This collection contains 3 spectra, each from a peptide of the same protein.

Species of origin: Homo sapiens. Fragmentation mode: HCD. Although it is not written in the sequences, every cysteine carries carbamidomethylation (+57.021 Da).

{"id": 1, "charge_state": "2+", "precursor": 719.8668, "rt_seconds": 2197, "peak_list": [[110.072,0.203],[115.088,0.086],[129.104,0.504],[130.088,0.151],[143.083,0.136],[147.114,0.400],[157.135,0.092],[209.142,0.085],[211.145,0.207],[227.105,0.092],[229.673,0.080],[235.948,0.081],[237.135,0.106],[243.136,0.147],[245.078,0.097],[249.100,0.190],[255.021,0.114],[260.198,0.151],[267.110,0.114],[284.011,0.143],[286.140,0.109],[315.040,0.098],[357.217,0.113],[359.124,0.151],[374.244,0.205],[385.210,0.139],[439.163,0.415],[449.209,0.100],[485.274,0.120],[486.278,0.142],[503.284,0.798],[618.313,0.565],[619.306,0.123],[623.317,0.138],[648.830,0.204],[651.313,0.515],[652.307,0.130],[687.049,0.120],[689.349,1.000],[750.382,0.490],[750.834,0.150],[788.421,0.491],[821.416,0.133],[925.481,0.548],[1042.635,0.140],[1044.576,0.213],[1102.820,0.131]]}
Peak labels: y1 +K (147.114), y2 +L (260.198), y3 +N (374.244), y4 +E (503.284), y5 +D (618.313), y6 +A (689.349), y7 +V (788.421), y8 +H (925.481), y11++ +LEE (648.830), b2 +AA (143.083), b4 +LE (385.210), b6 +EH (651.313), b7 +V (750.382), b8 +A (821.416), y1-H2O (129.104), y1-NH3 (130.088), y3-NH3 (357.217), y4-H2O (485.274), a2 (115.088), a6 (623.317), int HV-CO (209.142), int HV (237.135), int LE (243.136), int DE (245.078), int EH-H2O (249.100), int EH (267.110), int VAD (286.140), int DEN (359.124), immonium H (110.072)
Peptide matches: {"AALEEHVADENLK": "firm"}

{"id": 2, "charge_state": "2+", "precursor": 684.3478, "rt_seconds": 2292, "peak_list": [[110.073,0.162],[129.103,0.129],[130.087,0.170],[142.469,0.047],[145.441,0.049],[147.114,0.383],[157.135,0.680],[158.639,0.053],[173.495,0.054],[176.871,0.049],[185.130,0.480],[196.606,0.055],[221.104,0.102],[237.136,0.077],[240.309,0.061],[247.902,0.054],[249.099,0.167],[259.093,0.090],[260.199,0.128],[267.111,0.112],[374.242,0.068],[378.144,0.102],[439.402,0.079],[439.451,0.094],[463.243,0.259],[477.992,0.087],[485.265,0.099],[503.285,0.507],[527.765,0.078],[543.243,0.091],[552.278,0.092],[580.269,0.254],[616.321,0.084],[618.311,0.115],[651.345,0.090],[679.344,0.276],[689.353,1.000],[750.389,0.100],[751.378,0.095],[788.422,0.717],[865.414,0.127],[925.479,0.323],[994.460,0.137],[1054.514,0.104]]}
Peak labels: y1 +K (147.114), y2 +L (260.199), y3 +N (374.242), y4 +E (503.285), y5 +D (618.311), y6 +A (689.353), y7 +V (788.422), y8 +H (925.479), y8++ (463.243), y9 +E (1054.514), y9++ (527.765), b2 +AL (185.130), b5 +EEH (580.269), b6 +V (679.344), b7 +A (750.389), b8 +D (865.414), b9 +E (994.460), y1-H2O (129.103), y1-NH3 (130.087), a2 (157.135), a5 (552.278), int HV (237.136), int EH-H2O (249.099), int EE (259.093), int EH (267.111), immonium H (110.073)
Peptide matches: {"ALEEHVADENLK": "firm"}

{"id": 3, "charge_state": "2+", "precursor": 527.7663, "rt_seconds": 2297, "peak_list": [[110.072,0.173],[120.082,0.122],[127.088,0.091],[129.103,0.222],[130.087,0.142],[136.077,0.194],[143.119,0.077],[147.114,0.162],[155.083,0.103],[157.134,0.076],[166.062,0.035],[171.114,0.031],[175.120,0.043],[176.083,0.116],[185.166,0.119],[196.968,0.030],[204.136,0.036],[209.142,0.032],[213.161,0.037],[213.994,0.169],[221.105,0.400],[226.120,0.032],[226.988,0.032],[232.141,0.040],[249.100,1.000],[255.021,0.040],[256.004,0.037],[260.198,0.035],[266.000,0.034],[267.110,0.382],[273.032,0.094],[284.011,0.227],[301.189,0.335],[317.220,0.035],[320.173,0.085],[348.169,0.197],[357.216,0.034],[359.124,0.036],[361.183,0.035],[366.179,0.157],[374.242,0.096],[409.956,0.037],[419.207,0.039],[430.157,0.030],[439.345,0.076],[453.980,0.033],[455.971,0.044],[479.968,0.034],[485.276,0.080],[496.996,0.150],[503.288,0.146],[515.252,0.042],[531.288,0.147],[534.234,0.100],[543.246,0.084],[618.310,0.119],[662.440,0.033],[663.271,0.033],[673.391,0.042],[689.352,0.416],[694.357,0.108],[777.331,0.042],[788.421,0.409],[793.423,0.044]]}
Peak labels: y1 +K (147.114), y2 +L (260.198), y3 +N (374.242), y4 +E (503.288), y5 +D (618.310), y6 +A (689.352), y7 +V (788.421), b2 +EH (267.110), b3 +V (366.179), y1-H2O (129.103), y1-NH3 (130.087), y3-NH3 (357.216), y4-H2O (485.276), b2-H2O (249.100), b3-H2O (348.169), b4-H2O (419.207), b5-H2O (534.234), b6-H2O (663.271), int VA-CO (143.119), int VA (171.114), int DEN (359.124), int ADEN (430.157), immonium H (110.072)
Peptide matches: {"EHVADENLK": "firm"}

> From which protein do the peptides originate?
Oxidoreductase-like domain-containing protein 1 (OXLD1, Q5BKU9).

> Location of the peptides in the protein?
AALEEHVADENLK (120-132), ALEEHVADENLK (121-132), EHVADENLK (124-132).

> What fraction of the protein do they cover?
Of 147 residues, they cover 13 (9%).